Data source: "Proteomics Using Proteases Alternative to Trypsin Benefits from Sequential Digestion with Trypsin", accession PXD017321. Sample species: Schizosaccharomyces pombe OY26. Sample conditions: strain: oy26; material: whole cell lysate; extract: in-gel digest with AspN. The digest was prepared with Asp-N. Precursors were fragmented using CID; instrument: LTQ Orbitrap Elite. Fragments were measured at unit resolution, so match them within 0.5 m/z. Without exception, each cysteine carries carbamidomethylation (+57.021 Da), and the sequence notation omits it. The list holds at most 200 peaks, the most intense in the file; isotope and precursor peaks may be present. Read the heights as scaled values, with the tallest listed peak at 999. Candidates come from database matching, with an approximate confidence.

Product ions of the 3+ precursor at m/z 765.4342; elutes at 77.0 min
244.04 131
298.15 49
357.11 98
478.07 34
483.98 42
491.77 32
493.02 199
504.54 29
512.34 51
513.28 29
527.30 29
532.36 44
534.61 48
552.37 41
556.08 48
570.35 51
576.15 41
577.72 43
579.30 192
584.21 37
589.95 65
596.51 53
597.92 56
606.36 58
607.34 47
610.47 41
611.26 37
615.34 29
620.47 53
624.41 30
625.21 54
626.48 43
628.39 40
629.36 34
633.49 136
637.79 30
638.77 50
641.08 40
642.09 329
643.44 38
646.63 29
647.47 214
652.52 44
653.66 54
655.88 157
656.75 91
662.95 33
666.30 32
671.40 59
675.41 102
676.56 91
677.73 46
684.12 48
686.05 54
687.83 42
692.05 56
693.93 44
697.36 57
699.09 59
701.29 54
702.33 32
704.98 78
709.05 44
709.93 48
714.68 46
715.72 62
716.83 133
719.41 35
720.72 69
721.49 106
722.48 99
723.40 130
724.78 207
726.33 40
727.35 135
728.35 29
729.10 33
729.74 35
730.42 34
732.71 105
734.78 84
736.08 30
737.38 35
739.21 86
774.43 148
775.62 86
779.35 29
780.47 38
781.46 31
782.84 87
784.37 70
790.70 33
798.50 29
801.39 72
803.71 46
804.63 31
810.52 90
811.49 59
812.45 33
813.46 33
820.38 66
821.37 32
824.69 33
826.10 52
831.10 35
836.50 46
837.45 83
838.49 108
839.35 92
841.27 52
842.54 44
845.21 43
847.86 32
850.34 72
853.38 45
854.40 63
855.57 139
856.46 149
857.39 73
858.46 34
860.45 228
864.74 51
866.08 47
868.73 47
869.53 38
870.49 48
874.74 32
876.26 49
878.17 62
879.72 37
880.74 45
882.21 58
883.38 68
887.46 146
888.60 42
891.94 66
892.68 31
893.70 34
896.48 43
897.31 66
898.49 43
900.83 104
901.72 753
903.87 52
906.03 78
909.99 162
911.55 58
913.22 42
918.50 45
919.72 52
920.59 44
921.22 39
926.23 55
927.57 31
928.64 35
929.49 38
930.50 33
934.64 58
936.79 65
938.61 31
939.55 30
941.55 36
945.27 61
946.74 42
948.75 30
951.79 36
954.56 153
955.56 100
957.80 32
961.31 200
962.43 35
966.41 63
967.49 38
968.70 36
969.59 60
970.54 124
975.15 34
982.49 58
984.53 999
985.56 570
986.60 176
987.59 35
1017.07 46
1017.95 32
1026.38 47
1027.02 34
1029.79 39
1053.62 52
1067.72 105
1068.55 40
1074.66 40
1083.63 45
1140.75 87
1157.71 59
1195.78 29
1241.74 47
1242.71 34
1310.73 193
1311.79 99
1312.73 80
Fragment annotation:
y8: 984.53
y8 M+1: 985.56
y8^2+: 493.02
b12: 1310.73
b12^2+: 655.88
a8: 954.56
y15^2+: 856.46
y6: 774.43
y7: 887.46
y19^3+: 727.35
b19^3+: 716.83
b2: 244.04
b6-NH3: 723.40
y5: 675.41
b12 M+1: 1311.79
b3: 357.11
b15^2+: 810.52
y10: 1140.75
y6 M+1: 775.62
b9: 1053.62
y4: 512.34
y11: 1241.74
y9: 1083.63
y7 M+1: 888.60
y11 M+1: 1242.71
Proposed peptide: DQIVKRELATGVPIVYHLDK
Match confidence: 0.99
Calculated monoisotopic mass: 2293.2794 Da | Matched intensity: 27% | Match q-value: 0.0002 | From protein: Phosphoglycerate mutase (gpm1, P36623) | Residues: 180-199 | Protein's organism: Schizosaccharomyces pombe | Observed mass: 2293.281 Da